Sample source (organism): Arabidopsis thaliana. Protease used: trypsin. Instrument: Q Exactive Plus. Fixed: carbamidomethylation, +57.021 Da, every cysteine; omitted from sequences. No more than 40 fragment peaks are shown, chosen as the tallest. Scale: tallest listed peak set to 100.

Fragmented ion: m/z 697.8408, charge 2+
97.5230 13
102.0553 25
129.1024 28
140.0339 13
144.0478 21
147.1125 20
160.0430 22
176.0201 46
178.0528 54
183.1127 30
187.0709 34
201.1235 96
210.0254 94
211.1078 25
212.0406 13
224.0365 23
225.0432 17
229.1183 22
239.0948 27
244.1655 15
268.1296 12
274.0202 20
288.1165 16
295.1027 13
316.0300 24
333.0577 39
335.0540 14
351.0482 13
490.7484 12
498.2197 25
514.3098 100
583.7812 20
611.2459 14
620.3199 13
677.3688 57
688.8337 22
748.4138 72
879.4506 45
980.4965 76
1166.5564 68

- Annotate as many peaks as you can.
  {"y1": 147.1125, "y4": 514.3098, "y5": 677.3688, "y6": 748.4138, "y7": 879.4506, "y8": 980.4965, "y8 2+": 490.7484, "y10": 1166.5564, "y10 2+": 583.7812, "b2": 229.1183, "y1-H2O": 129.1024, "b2-H2O": 211.1078, "b3-H2O": 268.1296, "b5-H2O": 498.2197, "a1": 102.0553, "a2": 201.1235, "precursor-H2O 2+": 688.8337, "internal GE": 187.0709, "internal GET": 288.1165}

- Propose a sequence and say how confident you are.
  EVGETMAYPNRK [99%]

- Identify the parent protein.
  Histone deacetylase complex subunit SAP18 (At2g45640, O64644), residues 117 to 128.

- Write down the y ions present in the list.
  y1, y4, y5, y6, y7, y8 and y10.